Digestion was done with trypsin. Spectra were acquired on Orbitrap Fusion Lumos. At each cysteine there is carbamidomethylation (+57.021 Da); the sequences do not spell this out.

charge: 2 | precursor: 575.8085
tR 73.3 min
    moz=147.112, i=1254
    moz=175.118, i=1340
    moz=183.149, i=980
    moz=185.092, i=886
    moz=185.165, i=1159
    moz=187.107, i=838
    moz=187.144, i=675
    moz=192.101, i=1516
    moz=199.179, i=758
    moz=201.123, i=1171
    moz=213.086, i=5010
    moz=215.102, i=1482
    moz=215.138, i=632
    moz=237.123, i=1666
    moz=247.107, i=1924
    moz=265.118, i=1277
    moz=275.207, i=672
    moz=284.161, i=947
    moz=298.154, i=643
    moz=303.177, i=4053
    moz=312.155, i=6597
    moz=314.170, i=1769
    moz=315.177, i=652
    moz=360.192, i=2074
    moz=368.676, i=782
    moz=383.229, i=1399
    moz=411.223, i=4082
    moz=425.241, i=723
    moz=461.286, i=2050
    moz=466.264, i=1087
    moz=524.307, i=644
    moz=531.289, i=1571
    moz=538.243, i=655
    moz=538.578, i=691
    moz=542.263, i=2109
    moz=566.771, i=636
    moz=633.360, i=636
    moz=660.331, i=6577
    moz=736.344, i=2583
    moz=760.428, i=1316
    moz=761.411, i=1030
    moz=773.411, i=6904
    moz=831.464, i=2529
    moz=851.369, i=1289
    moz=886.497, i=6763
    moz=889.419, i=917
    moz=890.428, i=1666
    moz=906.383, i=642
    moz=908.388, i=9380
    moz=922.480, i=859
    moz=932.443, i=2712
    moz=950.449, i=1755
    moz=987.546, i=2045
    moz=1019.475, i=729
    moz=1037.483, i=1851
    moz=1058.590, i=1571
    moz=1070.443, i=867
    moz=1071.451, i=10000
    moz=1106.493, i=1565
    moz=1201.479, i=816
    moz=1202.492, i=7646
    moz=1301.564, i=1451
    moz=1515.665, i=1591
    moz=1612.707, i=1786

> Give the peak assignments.
m/z 175.12: y1 +R
m/z 303.18: y2 +Q
m/z 531.29: y4 +LD
m/z 660.33: y5 +E
m/z 773.41: y6 +I
m/z 886.50: y7 +L
m/z 987.55: y8 +T
m/z 265.12: b2 +YT
m/z 247.11: b2-H2O
m/z 360.19: b3-H2O
m/z 237.12: a2

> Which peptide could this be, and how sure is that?
YTLIELDQR (99%)
Likely co-fragmented peptide: IPDVVMYGDCDWKK, 3+, precursor 575.94. Ions: y1 147.11, y2 275.21, b4 425.24, y3 461.29, b5 524.31, y5 736.34, y6 851.37, y7 908.39, y8 1071.45, y9 1202.49, y10 1301.56, y12 1515.67, y13 1612.71